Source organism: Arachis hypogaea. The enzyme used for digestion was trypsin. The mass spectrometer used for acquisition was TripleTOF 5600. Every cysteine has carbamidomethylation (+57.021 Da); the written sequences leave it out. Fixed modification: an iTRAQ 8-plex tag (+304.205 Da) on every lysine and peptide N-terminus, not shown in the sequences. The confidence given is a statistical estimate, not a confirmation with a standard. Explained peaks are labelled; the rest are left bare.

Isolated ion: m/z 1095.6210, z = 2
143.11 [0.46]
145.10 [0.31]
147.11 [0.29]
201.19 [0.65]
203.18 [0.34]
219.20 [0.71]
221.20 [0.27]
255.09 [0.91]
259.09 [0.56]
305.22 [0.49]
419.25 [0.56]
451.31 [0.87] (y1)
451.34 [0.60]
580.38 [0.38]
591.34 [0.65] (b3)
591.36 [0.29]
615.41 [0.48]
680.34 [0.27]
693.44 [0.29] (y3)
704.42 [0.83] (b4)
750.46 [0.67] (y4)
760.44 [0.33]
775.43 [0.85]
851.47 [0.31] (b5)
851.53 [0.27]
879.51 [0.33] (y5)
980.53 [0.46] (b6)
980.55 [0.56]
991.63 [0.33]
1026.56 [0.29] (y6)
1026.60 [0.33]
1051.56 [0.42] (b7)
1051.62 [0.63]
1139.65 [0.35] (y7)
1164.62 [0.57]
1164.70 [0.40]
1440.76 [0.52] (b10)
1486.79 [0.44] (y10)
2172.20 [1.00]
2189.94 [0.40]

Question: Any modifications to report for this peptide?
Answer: No.

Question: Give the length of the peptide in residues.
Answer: Residue count: 14.

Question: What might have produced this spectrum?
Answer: TNALFEALFEGIEK
Confidence in the match: 99%
Other contenders: n/a